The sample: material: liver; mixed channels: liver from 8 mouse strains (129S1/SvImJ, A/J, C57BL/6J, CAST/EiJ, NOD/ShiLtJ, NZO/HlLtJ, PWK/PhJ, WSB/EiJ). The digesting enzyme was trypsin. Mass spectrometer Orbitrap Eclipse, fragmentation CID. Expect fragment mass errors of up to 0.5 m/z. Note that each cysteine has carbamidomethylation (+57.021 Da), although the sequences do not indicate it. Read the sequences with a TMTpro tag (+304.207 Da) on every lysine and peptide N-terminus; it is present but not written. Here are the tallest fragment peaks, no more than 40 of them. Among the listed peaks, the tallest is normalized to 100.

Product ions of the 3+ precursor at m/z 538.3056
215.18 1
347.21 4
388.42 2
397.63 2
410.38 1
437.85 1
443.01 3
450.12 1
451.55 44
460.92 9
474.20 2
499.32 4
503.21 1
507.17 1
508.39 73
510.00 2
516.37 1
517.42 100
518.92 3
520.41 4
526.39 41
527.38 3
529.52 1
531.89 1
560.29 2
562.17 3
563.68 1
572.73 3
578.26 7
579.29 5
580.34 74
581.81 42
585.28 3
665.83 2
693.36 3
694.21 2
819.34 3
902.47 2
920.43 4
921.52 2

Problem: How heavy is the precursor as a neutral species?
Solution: Result 1611.895 Da; calc: (m/z − 1.00728) × 3.

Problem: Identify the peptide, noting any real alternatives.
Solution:
  DASPGSTLEK	very strong

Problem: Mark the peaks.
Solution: 517.42 -> b8(2+), 580.34 -> y2, 508.39 -> b8-H2O(2+), 581.81 -> b9(2+), 460.92 -> b7(2+) or y6-H2O(2+), 578.26 -> b3, 920.43 -> b7, 347.21 -> y3(2+), 572.73 -> b9-H2O(2+), 819.34 -> b6, 693.36 -> y3, 397.63 -> y4(2+), 921.52 -> b7 isotope

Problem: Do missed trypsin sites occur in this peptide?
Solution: No site was missed.

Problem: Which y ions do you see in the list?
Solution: y2, y3 and y4.

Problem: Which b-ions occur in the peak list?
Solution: b3, b6, b7, b8 and b9.